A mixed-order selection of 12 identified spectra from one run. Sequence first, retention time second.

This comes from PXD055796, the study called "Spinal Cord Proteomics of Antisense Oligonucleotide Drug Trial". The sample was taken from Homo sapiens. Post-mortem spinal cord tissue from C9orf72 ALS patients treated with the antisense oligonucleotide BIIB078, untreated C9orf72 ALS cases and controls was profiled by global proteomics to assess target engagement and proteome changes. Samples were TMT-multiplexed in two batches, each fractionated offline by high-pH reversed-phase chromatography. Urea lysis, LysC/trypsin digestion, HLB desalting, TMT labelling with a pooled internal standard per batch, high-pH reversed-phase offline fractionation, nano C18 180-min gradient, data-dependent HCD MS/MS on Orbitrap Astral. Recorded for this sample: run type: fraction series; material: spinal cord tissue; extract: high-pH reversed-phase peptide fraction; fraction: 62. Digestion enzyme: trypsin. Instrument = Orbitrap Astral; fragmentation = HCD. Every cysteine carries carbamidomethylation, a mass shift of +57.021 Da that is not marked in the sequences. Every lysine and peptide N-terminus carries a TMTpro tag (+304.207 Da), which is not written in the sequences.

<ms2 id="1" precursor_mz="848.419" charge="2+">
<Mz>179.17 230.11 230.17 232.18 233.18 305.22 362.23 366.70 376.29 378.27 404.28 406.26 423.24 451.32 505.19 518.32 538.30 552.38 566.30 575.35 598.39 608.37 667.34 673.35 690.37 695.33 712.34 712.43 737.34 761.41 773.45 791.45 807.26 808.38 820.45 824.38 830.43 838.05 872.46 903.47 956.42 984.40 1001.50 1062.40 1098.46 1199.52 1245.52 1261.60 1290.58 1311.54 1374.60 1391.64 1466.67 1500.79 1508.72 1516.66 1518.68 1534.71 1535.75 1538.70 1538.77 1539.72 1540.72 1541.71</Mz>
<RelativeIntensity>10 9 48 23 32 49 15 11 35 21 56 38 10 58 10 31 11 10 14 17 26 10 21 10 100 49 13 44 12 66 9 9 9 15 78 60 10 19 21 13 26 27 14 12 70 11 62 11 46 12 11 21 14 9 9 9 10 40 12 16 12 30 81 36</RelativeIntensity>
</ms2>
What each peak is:
- intact tag, 305.22
- a1, 378.27
- b1, 406.26
- y1, 451.32
- a2, 538.30
- b2, 566.30
- y2, 598.39
- a3, 667.34
- b3, 695.33
- y3, 712.43
- b4, 824.38
- y4, 872.46
- b5, 984.40
- y5, 1001.50
- b6, 1098.46
- b7, 1245.52
- y7, 1290.58
ID: TCEECNFK (0.99)
Retention time: 2.7 min

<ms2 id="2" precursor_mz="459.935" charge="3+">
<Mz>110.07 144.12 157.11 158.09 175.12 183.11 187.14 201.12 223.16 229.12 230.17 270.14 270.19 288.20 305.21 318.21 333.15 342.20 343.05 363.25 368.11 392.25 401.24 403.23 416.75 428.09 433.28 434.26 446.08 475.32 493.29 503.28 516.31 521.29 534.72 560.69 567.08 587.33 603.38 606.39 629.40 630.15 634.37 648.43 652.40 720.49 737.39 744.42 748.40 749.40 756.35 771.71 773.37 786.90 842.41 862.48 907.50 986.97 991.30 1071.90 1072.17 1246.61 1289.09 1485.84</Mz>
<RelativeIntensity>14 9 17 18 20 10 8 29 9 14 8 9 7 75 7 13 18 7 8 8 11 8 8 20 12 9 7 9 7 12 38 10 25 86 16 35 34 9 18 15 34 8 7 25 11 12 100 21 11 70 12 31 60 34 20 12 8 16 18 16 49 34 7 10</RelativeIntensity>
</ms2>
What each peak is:
- y1-H2O, 157.11
- y1-NH3, 158.09
- y1, 175.12
- y2-H2O, 270.19
- y2, 288.20
- intact tag, 305.21
- internal IDL, 342.20
- b1, 392.25
- y3, 403.23
- a2, 493.29
- b2-H2O, 503.28
- y4, 516.31
- b2, 521.29
- a3, 606.39
- y5, 629.40
- b3, 634.37
- y6, 744.42
- b4, 749.40
- b5, 862.48
ID: SEIDLLDIR (0.99)
Retention time: 10.2 min

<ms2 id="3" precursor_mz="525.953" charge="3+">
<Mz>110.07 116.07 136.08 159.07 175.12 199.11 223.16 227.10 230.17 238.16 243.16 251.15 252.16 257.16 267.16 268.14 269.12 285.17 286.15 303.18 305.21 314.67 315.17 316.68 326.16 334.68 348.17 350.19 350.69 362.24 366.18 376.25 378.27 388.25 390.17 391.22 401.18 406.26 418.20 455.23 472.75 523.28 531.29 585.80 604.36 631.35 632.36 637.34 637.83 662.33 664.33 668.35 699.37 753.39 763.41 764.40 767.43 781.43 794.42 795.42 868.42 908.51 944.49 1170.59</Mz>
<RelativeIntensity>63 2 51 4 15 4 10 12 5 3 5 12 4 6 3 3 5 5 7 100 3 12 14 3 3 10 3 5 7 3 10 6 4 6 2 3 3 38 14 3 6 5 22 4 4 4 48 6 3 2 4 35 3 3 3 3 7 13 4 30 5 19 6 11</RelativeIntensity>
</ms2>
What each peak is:
- immonium H, 110.07
- immonium Y, 136.08
- y1, 175.12
- internal PE-CO, 199.11
- internal LH-CO, 223.16
- internal PE, 227.10
- internal LH, 251.15
- y2-H2O, 285.17
- y2-NH3, 286.15
- y2, 303.18
- intact tag, 305.21
- y5-NH3^2, 326.16
- y5^2, 334.68
- internal HID, 366.18
- a1, 378.27
- internal PEY, 390.17
- y6^2, 391.22
- y3-NH3, 401.18
- b1, 406.26
- y3, 418.20
- y7^2, 472.75
- b6^2, 523.28
- y4, 531.29
- y9^2, 585.80
- a3, 604.36
- b3, 632.36
- b8^2, 637.34
- y5, 668.35
- y6-NH3, 764.40
- a4, 767.43
- y6, 781.43
- b4, 795.42
- b5, 908.51
- y7, 944.49
- y9, 1170.59
ID: TPEYLHIDQR (0.99)
Retention time: 3.5 min

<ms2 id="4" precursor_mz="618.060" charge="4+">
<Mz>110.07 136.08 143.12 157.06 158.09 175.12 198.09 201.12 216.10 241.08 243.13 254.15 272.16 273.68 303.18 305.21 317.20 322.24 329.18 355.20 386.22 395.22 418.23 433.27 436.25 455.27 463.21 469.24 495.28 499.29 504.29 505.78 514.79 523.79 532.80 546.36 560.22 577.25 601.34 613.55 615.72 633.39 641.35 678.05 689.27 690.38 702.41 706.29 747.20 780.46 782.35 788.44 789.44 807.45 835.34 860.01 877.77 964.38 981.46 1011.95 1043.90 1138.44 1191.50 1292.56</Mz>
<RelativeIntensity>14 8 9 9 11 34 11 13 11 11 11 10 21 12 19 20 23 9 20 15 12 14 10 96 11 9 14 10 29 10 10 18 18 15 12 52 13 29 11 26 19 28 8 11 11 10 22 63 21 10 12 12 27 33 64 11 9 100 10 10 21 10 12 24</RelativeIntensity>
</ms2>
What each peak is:
- y1-NH3, 158.09
- y1, 175.12
- internal TN-H2O, 198.09
- internal LS, 201.12
- internal TN, 216.10
- internal IE, 243.13
- internal TGL-H2O, 254.15
- internal TGL, 272.16
- y2, 303.18
- intact tag, 305.21
- internal LTN, 329.18
- b1, 433.27
- y3, 463.21
- b2, 546.36
- y4-NH3, 560.22
- y4, 577.25
- p-H2O^4, 613.55
- b3, 633.39
- y5-NH3, 689.27
- b4-H2O, 702.41
- y5, 706.29
- y13^2, 782.35
- b5-H2O, 789.44
- b5, 807.45
- y6, 835.34
- y7, 964.38
- y9, 1191.50
- y10, 1292.56
ID: QLSSSVTGLTNIEEENCQR (0.99)
Retention time: 7.3 min

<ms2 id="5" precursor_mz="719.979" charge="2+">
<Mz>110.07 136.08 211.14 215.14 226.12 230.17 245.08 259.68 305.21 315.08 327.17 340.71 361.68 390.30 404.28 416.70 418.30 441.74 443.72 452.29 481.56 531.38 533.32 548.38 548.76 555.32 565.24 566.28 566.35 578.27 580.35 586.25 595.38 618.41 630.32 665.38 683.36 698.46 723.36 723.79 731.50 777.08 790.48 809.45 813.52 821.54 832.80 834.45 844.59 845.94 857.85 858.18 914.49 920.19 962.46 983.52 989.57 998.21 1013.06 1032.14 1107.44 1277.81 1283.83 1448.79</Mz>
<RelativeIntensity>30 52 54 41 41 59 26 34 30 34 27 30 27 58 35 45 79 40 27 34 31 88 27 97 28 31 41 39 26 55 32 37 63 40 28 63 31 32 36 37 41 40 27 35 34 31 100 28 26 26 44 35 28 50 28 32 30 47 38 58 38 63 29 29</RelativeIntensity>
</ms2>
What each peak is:
- intact tag, 305.21
- a1, 390.30
- b1, 418.30
- b2, 531.38
- y3, 595.38
- b3, 618.41
- b4, 731.50
- y5, 821.54
- b5, 844.59
ID: IISLLSGK (0.98)
Retention time: 12.7 min

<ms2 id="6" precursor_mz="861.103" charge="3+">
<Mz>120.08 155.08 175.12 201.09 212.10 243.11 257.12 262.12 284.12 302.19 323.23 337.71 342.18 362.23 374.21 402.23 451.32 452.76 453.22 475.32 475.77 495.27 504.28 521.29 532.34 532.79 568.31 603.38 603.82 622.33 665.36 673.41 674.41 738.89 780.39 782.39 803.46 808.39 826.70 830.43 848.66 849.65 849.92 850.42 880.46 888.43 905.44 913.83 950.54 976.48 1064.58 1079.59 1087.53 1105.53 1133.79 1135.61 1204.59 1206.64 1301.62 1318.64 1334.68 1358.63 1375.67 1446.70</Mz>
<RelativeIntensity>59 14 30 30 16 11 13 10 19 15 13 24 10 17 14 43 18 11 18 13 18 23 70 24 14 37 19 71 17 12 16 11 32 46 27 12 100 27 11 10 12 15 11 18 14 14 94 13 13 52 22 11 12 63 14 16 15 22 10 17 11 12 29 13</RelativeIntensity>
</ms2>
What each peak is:
- immonium F, 120.08
- internal PG, 155.08
- y1, 175.12
- internal AE, 201.09
- internal AGN, 243.11
- internal GGAA, 257.12
- internal FGG, 262.12
- internal PGE, 284.12
- internal AGNV, 342.18
- b1, 362.23
- y3, 374.21
- y8^2, 453.22
- b2, 475.32
- y4, 521.29
- b3, 532.34
- b4, 603.38
- y5, 622.33
- b5, 674.41
- b6, 803.46
- y7, 808.39
- y8-NH3, 888.43
- y8, 905.44
- y9, 976.48
- b9, 1064.58
- y10-H2O, 1087.53
- y10, 1105.53
- b10, 1135.61
- y11, 1204.59
- b11, 1206.64
- y12-NH3, 1301.62
- y12, 1318.64
- y13-NH3, 1358.63
- y13, 1375.67
- y14, 1446.70
ID: GLGAAEFGGAAGNVEAPGETFAQR (0.99)
Retention time: 8.9 min

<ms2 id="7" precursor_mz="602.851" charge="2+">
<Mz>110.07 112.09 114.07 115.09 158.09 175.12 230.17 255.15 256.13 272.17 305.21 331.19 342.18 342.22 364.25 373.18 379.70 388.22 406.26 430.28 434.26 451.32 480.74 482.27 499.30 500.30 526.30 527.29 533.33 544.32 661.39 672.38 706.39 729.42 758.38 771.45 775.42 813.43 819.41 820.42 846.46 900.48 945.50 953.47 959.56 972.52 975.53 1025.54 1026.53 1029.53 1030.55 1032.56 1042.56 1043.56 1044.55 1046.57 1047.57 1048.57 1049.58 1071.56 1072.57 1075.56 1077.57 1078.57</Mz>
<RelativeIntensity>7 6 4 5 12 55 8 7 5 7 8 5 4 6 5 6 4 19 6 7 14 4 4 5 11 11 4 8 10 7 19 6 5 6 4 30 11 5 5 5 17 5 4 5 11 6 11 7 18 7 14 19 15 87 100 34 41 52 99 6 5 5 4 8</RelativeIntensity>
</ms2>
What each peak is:
- immonium R-NH3, 112.09
- y1-NH3, 158.09
- y1, 175.12
- intact tag, 305.21
- internal VQN, 342.18
- y3-NH3, 342.22
- a1, 406.26
- y4, 430.28
- b1, 434.26
- y5-NH3, 527.29
- b2, 533.33
- y5, 544.32
- b3, 661.39
- y6, 672.38
- y7, 771.45
- b4, 775.42
- b5, 846.46
ID: EVQNALAR (0.99)
Retention time: 2.2 min

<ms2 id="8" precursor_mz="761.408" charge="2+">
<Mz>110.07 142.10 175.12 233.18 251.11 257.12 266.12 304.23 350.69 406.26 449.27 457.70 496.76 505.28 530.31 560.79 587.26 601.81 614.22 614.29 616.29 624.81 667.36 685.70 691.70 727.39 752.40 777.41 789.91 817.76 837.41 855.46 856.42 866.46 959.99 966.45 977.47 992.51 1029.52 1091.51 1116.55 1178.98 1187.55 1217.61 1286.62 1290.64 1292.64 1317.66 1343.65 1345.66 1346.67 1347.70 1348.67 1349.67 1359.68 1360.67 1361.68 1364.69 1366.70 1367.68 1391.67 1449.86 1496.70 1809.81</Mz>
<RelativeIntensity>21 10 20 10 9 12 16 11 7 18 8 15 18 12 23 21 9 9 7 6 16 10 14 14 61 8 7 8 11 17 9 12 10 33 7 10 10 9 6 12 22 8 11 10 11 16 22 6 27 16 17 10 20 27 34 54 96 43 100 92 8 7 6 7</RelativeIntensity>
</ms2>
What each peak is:
- immonium H, 110.07
- y1, 175.12
- b1, 406.26
- b6^2, 496.76
- y4, 530.31
- b7^2, 560.79
- b8^2, 624.81
- y5, 667.36
- b4, 727.39
- p-H2O^2, 752.40
- b5, 855.46
- y7, 866.46
- b6, 992.51
- y8, 1029.52
- y9, 1116.55
- b9, 1347.70
ID: TSYAQHQQVR (0.99)
Retention time: 1.4 min

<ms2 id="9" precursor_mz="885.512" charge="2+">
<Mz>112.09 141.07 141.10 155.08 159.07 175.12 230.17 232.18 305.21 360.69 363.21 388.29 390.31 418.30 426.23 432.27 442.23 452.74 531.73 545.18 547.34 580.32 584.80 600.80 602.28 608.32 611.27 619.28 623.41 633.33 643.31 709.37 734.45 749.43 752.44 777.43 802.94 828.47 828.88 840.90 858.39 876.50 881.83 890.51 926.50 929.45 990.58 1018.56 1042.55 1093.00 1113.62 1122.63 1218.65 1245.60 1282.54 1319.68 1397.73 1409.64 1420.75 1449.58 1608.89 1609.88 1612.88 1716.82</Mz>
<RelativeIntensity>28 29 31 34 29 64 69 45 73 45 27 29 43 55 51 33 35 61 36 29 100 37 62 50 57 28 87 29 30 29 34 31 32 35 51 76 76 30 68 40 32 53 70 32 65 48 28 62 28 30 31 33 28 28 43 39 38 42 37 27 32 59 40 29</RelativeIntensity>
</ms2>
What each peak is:
- intact tag, 305.21
- a1, 390.31
- b1, 418.30
- internal LQEA, 442.23
- b2, 547.34
- y3, 623.41
- y4-H2O, 734.45
- a4, 749.43
- y4, 752.44
- b4, 777.43
- p-H2O^2, 876.50
- b5, 890.51
- b6, 1018.56
- y7, 1122.63
- b8, 1218.65
- b9, 1319.68
ID: LETELQEATK (0.99)
Retention time: 7.1 min

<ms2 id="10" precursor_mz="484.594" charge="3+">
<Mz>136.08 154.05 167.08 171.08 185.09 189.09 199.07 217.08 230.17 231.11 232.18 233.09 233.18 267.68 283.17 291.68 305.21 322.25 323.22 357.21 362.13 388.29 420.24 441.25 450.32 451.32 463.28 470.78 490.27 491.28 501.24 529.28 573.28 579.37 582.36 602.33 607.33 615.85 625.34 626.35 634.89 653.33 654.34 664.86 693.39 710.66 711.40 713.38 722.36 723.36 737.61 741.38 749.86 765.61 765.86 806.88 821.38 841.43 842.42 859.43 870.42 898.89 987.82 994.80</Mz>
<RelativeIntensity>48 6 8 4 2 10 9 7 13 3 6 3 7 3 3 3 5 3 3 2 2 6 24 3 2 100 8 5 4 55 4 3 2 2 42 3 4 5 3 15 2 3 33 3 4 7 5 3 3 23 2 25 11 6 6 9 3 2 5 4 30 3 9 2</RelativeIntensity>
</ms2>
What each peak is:
- immonium Y, 136.08
- internal SE-CO, 189.09
- internal SE-H2O, 199.07
- internal SE, 217.08
- y2-NH3^2, 283.17
- y2^2, 291.68
- intact tag, 305.21
- b1, 420.24
- y1, 451.32
- a2, 463.28
- b2, 491.28
- y2, 582.36
- a3, 626.35
- b3, 654.34
- y3-H2O, 693.39
- y3, 711.40
- a4, 713.38
- b4-H2O, 723.36
- b4, 741.38
- a5, 842.42
- b5, 870.42
ID: DAYSEMK (0.99)
Retention time: 3.2 min

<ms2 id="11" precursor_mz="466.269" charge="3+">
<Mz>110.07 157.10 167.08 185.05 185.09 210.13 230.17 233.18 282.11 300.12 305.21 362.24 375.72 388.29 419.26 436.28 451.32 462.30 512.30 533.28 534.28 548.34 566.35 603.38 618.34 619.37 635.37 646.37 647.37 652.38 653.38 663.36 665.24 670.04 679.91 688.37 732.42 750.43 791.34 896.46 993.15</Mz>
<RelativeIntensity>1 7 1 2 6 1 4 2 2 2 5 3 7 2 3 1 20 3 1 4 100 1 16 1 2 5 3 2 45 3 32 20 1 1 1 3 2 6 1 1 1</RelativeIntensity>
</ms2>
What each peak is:
- internal PS-CO, 157.10
- internal PS-H2O, 167.08
- internal PS, 185.09
- internal PSD-H2O, 282.11
- internal PSD, 300.12
- intact tag, 305.21
- b1, 362.24
- y4^2, 375.72
- b2, 419.26
- y1, 451.32
- b3, 534.28
- y2-H2O, 548.34
- y2, 566.35
- a4, 619.37
- y3-H2O, 635.37
- b4, 647.37
- y3, 653.38
- y4-H2O, 732.42
- y4, 750.43
ID: GGDLPSDK (0.99)
Retention time: 2.5 min

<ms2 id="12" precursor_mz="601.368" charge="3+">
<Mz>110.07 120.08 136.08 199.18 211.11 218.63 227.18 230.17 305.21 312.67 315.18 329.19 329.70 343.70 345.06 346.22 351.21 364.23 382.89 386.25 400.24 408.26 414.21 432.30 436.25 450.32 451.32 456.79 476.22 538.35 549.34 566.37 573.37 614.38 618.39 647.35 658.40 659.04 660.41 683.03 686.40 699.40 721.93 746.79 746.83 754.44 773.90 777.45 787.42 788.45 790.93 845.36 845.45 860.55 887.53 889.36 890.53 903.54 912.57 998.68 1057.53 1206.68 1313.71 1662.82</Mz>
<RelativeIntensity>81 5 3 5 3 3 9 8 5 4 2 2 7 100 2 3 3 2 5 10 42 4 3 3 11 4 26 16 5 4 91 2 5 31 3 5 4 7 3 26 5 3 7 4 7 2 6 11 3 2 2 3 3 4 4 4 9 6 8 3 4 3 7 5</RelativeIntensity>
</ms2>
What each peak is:
- immonium H, 110.07
- immonium Y, 136.08
- internal IL-CO, 199.18
- internal IL, 227.18
- intact tag, 305.21
- b3^2, 343.70
- internal IHI, 364.23
- b4^2, 400.24
- a1, 408.26
- b1, 436.25
- y1, 451.32
- b5^2, 456.79
- b2, 549.34
- y2, 614.38
- a3, 658.40
- b3, 686.40
- y3, 777.45
- y4, 890.53
- b5, 912.57
ID: MIHILLYYK (0.99)
Retention time: 11.5 min